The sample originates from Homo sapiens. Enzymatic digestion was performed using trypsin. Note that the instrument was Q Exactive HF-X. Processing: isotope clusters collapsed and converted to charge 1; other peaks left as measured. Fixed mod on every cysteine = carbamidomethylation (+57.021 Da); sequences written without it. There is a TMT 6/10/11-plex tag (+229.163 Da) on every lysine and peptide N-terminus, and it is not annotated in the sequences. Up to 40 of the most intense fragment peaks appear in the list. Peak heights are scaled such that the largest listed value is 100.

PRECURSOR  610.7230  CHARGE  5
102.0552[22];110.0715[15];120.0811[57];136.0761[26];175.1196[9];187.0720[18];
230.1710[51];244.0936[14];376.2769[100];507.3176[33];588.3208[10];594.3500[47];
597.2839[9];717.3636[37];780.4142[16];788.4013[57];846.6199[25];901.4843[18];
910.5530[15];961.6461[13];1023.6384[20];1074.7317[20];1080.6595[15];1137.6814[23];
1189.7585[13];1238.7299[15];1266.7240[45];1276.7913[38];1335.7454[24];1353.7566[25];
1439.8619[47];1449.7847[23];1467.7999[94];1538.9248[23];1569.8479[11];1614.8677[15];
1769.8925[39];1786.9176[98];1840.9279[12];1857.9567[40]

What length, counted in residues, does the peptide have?
It has 23 residues.

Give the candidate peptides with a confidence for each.
#1 HGKELGGESNFGDALLDAGESMK	secure

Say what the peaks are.
mz,ion
376.28,y(1)
1786.92,b(13)
1467.80,b(10)
120.08,imm F
230.17,cleaved tag
594.35,y(3)
1266.72,b(8)
1857.96,b(14)
1769.89,b(13)-17
507.32,y(2)
1353.76,b(9)
1335.75,b(9)-18
1137.68,b(7)
1449.78,b(10)-18
102.06,imm E
1023.64,b(5)
187.07,internal-GE
780.41,y(5)
110.07,imm H
1614.87,b(11)
1080.66,b(6)
910.55,b(4)
1238.73,a(8)
244.09,internal-GGE
1840.93,b(14)-17

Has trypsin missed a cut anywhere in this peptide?
Cleavage was missed after K3, for a total of 1.

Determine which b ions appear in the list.
b4, b5, b6, b7, b8, b9, b10, b11, b13 and b14.

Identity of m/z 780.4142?
m/z 780.4142 = y(5); the last 5 residues (GESMK), charge 1+.